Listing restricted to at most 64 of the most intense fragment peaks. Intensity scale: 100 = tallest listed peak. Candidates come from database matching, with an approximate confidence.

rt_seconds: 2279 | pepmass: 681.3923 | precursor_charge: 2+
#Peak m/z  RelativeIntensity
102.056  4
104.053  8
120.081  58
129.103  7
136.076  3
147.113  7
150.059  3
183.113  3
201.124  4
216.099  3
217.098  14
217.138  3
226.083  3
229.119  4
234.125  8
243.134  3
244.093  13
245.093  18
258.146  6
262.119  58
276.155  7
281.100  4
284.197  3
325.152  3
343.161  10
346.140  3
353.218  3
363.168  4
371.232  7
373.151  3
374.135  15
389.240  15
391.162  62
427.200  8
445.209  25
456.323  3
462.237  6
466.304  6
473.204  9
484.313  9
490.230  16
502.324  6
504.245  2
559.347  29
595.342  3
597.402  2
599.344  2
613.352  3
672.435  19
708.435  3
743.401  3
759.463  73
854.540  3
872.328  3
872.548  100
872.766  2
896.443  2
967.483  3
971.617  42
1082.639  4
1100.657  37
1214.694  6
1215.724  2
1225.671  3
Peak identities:
  872.55 y8
  759.46 y7
  391.16 b3
  262.12 b2
  120.08 imm F
  971.62 y9
  1100.66 y10
  559.35 y5
  672.44 y6
  245.09 b2-NH3
  490.23 b4
  389.24 y3
  374.14 b3-NH3
  244.09 internal-NE
  343.16 internal-NEV
  473.20 b4-NH3
  484.31 y4-H2O
  234.13 a2
  276.16 y2
  371.23 y3-H2O
  129.10 y1-H2O
  147.11 y1
  258.15 y2-H2O
  1214.69 y11
  502.32 y4
  462.24 a4
  201.12 internal-IS
  1082.64 y10-H2O
  363.17 a3
  229.12 internal-EV
  102.06 imm E
  226.08 internal-NE-H2O
  216.10 internal-NE-CO
  854.54 y8-H2O
  325.15 internal-NEV-H2O
  373.15 b3-H2O
  284.20 internal-LGL
  183.11 internal-IS-H2O
  243.13 internal-LE
  599.34 y11-NH3++
Suggested sequence: FNEVISLGLLEK - secure
Modifications: none; Formula: C63H104N14O19; Calculated mass: 1360.7602 Da; Mass error: +7.2 ppm; Intensity explained: 86%; Backbone bonds with an ion: 11 of 11; Neutral mass: 1360.770 Da; Order not fixed by the main ion series: none

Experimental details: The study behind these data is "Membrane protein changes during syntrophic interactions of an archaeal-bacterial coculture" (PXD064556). Organisms in this study: Nitratidesulfovibrio vulgaris str. Hildenborough and Methanococcus maripaludis S2. Proteins were proteolysed with trypsin. Tandem mass spectra were obtained on Orbitrap Exploris 480 by means of HCD fragmentation.